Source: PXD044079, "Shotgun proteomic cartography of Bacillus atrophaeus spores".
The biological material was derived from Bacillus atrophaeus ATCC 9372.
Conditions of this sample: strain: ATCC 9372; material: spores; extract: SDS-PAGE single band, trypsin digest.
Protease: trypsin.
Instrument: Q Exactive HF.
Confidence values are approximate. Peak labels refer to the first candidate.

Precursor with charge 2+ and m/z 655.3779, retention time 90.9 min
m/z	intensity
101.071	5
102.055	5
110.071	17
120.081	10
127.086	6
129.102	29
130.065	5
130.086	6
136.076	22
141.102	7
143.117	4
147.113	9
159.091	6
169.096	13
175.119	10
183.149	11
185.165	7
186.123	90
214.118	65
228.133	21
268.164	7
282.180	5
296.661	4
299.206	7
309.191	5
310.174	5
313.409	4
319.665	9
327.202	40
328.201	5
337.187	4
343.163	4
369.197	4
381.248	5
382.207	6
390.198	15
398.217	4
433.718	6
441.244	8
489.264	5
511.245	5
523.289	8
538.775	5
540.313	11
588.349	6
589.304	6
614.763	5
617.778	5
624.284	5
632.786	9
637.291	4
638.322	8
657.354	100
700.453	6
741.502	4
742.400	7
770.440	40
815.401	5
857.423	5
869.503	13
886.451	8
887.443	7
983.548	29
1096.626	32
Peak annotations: 102.055: imm. E | 129.102: y1-18 | 130.086: y1-17 | 141.102: int. PA-28 | 147.113: y1 | 169.096: int. PA | 186.123: a2 | 214.118: b2 | 228.133: int. LN | 268.164: int. PAV | 282.180: int. LPA | 299.206: a3 | 309.191: b3-18 | 310.174: b3-17 | 327.202: b3 | 381.248: int. VLPA | 382.207: int. PAVN | 390.198: y3 | 441.244: b4 | 489.264: y4 | 523.289: b5-17 | 540.313: b5 | 657.354: y6 | 770.440: y7 | 869.503: y8 | 983.548: y9 | 1096.626: y10
Peptide call: NVLNVLPAVNEK - almost certain, 99%
Mods: none; Calculated mass: 1308.7402 Da; Intensity explained: 70%; Cleavages seen: 8 of 11; Organism: Bacillus atrophaeus; Order not shown by the fragments: N1-V2, P7-A8, N10-E11